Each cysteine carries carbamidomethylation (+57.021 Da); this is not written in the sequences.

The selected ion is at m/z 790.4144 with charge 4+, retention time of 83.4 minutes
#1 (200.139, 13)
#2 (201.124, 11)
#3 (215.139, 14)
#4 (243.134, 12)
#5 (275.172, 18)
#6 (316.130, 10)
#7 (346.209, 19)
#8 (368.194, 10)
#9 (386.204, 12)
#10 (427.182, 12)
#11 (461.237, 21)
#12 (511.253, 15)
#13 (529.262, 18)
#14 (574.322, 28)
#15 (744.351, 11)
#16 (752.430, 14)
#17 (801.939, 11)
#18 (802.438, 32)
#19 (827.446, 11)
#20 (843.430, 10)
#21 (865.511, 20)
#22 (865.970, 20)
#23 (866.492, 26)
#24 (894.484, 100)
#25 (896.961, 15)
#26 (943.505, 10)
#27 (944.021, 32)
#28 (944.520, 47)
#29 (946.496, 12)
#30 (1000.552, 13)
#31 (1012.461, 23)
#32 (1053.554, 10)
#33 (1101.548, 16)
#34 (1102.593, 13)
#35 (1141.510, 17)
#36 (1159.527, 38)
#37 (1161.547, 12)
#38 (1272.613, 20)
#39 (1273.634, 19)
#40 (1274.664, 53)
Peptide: ELASQPDVDGFLVGGASLKPEFVDIIN[Deamidated]AKQ
ID confidence: 99%
Modifications: deamidation on N27
Theoretical neutral mass: 3157.6183 Da
Explained intensity: 75%
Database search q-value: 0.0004
Measured neutral mass: 3157.628 Da
Order not shown by the fragments: E1-L2, A3-Q5, P6-D9, G15-A16, S17-K19, P20-V23, D24-I25, K29-Q30
Identified fragments: 894.484 y17 2+, 1274.664 y11, 944.520 y18 2+ isotope, 1159.527 b11, 944.021 y18 2+, 802.438 y7, 574.322 y5, 1012.461 b10, 461.237 y4, 865.970 y16 2+, 1272.613 b12, 346.209 y3, 275.172 y2, 529.262 b5, 1141.510 b11-H2O, 511.253 b5-H2O, 215.139 a2, 1102.593 y21 2+, 200.139 internal AK, 1000.552 y19 2+, 243.134 b2, 427.182 internal PDVD, 201.124 internal SL, 801.939 y14 2+, 1053.554 p 3+

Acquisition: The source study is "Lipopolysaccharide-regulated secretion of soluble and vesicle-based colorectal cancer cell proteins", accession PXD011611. Organism(s): Homo sapiens. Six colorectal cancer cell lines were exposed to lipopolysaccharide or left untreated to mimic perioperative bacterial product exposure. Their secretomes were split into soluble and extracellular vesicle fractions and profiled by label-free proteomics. Experimental condition: health: colorectal cancer. Digestion of the proteins employed trypsin. Acquisition: HCD on Q Exactive.